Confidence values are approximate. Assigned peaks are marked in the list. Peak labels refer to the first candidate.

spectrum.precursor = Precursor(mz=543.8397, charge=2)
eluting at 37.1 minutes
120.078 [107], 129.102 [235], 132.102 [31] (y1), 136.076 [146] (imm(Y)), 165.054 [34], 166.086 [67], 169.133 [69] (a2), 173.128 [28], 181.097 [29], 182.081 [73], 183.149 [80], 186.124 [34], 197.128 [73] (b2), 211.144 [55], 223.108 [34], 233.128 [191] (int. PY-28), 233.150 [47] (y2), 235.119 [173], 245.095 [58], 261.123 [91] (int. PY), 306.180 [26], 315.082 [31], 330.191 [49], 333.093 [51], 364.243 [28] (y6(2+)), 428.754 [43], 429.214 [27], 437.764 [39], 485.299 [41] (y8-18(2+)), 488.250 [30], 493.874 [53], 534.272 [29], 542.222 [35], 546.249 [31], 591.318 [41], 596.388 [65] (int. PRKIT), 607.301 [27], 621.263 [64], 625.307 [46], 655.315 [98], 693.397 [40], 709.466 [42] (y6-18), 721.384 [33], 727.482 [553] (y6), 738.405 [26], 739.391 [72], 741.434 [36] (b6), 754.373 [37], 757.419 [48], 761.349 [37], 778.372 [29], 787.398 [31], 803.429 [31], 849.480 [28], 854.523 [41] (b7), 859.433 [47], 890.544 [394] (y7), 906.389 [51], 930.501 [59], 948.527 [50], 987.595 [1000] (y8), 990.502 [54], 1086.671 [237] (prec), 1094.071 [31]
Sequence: VPYPRKITL
Probability: 99%
PTMs: none
Precursor mass error: +4.7 ppm
Cleavages seen: 6 of 8
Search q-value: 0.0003
Neutral mass: 1085.665 Da
Residues whose order the peaks leave open: P4-K6

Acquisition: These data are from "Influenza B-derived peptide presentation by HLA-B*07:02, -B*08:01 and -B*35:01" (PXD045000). Sample: Homo sapiens. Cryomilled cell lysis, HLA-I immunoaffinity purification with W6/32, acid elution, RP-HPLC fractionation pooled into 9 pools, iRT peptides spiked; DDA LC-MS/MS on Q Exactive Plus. Experimental condition: strain: C1R.B*35:01; material: B-lymphoblastoid cells; genotype: transfected with HLA-B*35:01; treatment: uninfected; extract: HLA class I peptides immunopurified with W6/32 antibody; fraction: pool 8. Measurement was carried out with no protease digestion.